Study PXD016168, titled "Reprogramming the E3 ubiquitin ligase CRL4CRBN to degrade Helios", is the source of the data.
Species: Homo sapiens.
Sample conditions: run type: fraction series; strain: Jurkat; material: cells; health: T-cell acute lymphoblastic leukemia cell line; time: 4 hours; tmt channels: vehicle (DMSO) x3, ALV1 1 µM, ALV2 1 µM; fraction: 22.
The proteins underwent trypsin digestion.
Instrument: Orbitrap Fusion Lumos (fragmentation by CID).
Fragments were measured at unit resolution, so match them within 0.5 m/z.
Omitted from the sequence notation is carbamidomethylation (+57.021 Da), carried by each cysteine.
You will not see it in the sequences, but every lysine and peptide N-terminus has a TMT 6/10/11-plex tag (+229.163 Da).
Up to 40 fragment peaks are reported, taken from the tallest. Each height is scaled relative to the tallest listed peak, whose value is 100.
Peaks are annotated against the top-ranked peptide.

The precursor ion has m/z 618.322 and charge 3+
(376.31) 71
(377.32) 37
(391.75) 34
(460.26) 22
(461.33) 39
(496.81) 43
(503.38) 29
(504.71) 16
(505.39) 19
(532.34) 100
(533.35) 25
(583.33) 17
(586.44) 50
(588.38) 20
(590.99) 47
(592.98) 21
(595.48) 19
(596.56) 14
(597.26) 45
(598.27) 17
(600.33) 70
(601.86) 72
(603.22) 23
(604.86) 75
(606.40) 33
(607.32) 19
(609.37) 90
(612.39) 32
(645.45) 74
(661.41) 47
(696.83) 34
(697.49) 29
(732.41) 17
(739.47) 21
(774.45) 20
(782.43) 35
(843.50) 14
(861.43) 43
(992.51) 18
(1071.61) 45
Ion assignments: 391.75 y8^2, 460.26 b2, 461.33 y5, 496.81 y10^2, 503.38 a3, 532.34 y6, 533.35 y6+i, 588.38 b4, 604.86 b9^2, 612.39 p-H2O^3, 645.45 y7, 661.41 b10^2, 696.83 b11^2, 732.41 b12^2, 774.45 b5, 782.43 y8, 843.50 b6-H2O, 861.43 b6, 992.51 y10, 1071.61 b8
Match: DDAGWSPLHIAASAGR [firm]
Monoisotopic mass: 1851.9430 Da
Cleavages seen: 9 of 15
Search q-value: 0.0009
Protein: 26S proteasome non-ATPase regulatory subunit 10 (PSMD10, O75832)
Species: Homo sapiens